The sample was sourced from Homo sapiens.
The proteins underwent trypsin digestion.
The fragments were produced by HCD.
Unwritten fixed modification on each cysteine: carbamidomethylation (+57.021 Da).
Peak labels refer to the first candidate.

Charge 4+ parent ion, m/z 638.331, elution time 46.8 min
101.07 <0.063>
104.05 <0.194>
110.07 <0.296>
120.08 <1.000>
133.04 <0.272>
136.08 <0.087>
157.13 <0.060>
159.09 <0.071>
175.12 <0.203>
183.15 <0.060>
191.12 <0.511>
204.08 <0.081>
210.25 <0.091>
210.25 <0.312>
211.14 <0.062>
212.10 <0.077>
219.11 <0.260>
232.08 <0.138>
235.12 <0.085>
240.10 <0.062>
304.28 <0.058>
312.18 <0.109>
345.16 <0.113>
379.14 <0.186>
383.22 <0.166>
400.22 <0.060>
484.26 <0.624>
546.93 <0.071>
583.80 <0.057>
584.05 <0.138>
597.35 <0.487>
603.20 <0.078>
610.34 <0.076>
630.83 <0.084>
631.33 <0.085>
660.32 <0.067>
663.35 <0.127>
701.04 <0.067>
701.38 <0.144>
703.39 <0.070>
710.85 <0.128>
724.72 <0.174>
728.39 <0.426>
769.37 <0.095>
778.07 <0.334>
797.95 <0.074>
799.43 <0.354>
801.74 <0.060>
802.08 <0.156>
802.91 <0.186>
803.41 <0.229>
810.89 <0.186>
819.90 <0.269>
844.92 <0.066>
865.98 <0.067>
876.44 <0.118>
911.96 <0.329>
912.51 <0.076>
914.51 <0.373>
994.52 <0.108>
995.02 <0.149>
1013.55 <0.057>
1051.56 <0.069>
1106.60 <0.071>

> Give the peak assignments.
{"y1 +R": 175.12, "y2 +H": 312.18, "y3 +A": 383.22, "y4 +T": 484.26, "y5 +L": 597.35, "y6 +M": 728.39, "y7 +A": 799.43, "y7²⁺": 400.22, "y8 +L": 912.51, "y9 +T": 1013.55, "y15²⁺": 865.98, "y16²⁺ +P": 914.51, "y17²⁺ +C": 994.52, "y17³⁺": 663.35, "y18³⁺ +I": 701.04, "y19³⁺ +A": 724.72, "y20³⁺ +C": 778.07, "y20⁴⁺": 583.80, "y21³⁺ +A": 801.74, "b2 +FA": 219.11, "b3 +C": 379.14, "b13²⁺": 769.37, "b14²⁺ +T": 819.90, "b14³⁺": 546.93, "b15²⁺ +L": 876.44, "b16²⁺ +A": 911.96, "b14-H2O²⁺": 810.89, "a2": 191.12, "internal AC-CO": 204.08, "internal AC": 232.08, "internal PH": 235.12, "internal CAI": 345.16, "Imm-M": 104.05, "Imm-H": 110.07, "Imm-F": 120.08, "Imm-C(cam)": 133.04, "y20⁴⁺ M+1": 584.05, "y18³⁺ M+1": 701.38, "y21³⁺ M+1": 802.08, "y17²⁺ M+1": 995.02}

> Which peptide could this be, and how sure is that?
FACAICPHRPVLDTLAMLTAHR (very strong)